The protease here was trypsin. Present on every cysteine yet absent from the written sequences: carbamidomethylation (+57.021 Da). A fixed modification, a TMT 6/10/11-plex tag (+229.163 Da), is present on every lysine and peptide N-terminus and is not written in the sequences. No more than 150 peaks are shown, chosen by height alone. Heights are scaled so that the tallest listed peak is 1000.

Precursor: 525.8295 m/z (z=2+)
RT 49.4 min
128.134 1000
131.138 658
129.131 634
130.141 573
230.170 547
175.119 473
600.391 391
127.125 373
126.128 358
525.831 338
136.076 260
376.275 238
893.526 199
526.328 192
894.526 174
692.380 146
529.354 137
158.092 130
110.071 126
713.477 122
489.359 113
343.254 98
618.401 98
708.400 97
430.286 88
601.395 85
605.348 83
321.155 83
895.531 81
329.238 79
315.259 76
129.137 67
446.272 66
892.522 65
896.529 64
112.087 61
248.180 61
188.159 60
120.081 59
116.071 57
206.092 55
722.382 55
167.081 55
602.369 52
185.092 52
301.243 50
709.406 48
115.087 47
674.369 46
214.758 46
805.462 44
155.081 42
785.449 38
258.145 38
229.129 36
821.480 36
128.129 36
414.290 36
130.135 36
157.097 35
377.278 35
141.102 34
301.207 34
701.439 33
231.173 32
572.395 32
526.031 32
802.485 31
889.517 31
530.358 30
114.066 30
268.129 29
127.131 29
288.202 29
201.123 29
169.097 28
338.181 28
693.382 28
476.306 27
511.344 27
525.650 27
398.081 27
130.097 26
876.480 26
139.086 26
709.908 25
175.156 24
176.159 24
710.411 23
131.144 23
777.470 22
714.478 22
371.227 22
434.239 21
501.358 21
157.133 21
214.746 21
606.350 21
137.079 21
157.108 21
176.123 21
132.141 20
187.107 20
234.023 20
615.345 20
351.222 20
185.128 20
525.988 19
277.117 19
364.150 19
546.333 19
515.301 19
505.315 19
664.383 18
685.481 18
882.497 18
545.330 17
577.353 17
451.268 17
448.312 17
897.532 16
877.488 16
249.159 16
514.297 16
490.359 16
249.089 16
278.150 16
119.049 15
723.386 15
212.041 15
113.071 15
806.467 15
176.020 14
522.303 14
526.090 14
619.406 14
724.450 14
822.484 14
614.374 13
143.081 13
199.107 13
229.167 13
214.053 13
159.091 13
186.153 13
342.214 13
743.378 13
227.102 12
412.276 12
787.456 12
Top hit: ISVALYR
P(correct): 95%
Mods: only the fixed ones; Calculated monoisotopic mass: 1049.6436 Da; Matched intensity: 64%; Backbone bonds with an ion: 6 of 6; Precursor neutral mass: 1049.644 Da; Order taken from the database: none
Peak assignments: 112.087 [imm R-NH3], 126.128 [reporter], 127.125 [reporter], 127.131 [reporter], 128.129 [reporter], 128.134 [reporter], 129.131 [reporter], 129.137 [reporter], 130.135 [reporter], 130.141 [reporter], 131.138 [reporter], 131.144 [reporter], 132.141 [reporter iso1], 136.076 [imm Y], 137.079 [imm Y iso1], 157.108 [y1-H2O+], 158.092 [y1-NH3+], 175.119 [y1+], 176.123 [y1+ iso1], 230.170 [tag ion], 231.173 [tag ion iso1], 258.145 [SVA internal], 315.259 [a1+], 321.155 [y2-NH3+], 338.181 [y2+], 343.254 [b1+], 371.227 [SVAL internal], 412.276 [b2-H2O+], 430.286 [b2+], 434.239 [y3-NH3+], 451.268 [y3+], 501.358 [a3+], 511.344 [b3-H2O+], 522.303 [y4+], 525.831 [prec++], 529.354 [b3+], 530.358 [b3+ iso1], 572.395 [a4+], 600.391 [b4+], 601.395 [b4+ iso1], 685.481 [a5+], 708.400 [y6+], 709.406 [y6+ iso1], 710.411 [y6+ iso2], 713.477 [b5+], 714.478 [b5+ iso1]
Likely interfering peptide: VFESLAR (2+), giving 446.272 [y4+], 476.306 [b2+], 605.348 [b3+], 692.380 [b4+], 722.382 [y6+], 805.462 [b5+]